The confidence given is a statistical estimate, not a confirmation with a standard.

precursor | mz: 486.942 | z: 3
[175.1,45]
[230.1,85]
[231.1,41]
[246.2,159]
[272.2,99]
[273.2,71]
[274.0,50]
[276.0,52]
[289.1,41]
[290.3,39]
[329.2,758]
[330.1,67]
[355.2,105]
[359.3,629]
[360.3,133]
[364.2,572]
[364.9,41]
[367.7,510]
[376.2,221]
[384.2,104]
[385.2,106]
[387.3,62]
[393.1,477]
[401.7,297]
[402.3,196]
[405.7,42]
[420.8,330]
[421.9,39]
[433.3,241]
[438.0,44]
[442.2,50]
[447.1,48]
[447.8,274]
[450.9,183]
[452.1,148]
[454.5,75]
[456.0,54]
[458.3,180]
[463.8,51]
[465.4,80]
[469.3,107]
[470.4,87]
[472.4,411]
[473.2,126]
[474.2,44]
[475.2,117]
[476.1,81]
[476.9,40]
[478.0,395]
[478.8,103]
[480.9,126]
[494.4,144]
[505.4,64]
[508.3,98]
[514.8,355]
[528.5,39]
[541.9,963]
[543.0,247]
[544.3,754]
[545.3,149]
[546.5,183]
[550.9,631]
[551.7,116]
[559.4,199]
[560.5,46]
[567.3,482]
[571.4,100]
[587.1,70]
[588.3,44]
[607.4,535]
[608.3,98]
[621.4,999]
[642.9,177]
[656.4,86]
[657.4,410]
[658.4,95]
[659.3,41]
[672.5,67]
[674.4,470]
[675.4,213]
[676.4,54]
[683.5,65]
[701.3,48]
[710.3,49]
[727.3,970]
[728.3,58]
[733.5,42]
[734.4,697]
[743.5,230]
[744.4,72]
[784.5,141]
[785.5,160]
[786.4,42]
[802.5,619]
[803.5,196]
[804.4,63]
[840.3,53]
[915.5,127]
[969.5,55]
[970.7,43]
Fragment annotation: 175.1 -> y1 +R; 246.2 -> y2 +A; 472.4 -> y4 +IL; 559.4 -> y5 +S; 674.4 -> y6 +D; 802.5 -> y7 +Q; 401.7 -> y7^2+; 915.5 -> y8 +L; 458.3 -> y8^2+; 544.3 -> b3 +[TMT6plex]-ENA; 657.4 -> b4 +L; 785.5 -> b5 +Q; 393.1 -> b5^2+; 450.9 -> b6^2+ +D; 607.4 -> b9^2+ +SIL; 642.9 -> b10^2+ +A; 656.4 -> y6-18; 784.5 -> y7-18; 384.2 -> b5-18^2+; 359.3 -> y3 or b1; 541.9 -> b8-18^2+ or y10-18^2+; 550.9 -> y10^2+ or b8^2+; 480.9 -> precursor-18^3+; 545.3 -> b3 13C; 560.5 -> y5 13C; 658.4 -> b4 13C; 675.4 -> y6 13C; 786.4 -> b5 13C; 803.5 -> y7 13C
Putative peptide: [TMT6plex]-ENALQDSILAR
Posterior probability: 99%
Could also be: n/a
Mods: a TMT 6/10/11-plex tag on the N-terminus; Species: Homo sapiens; Precursor neutral mass: 1457.804 Da; Residues the ladder does not order: E1-A3

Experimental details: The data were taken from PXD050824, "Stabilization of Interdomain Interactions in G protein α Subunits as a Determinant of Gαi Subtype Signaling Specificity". Sampled organism(s): Homo sapiens. On-bead tryptic digestion of proximity-labeled proteins, TMT 11-plex labeling, high-pH reversed-phase fractionation into eight fractions; nanoLC C18 50 cm, Orbitrap Fusion with multinotch SPS-MS3 quantitation. Proteolysis was carried out with trypsin. Which instrument and fragmentation? Orbitrap Fusion and CID. The fragment scans are low resolution (about ±0.5 m/z).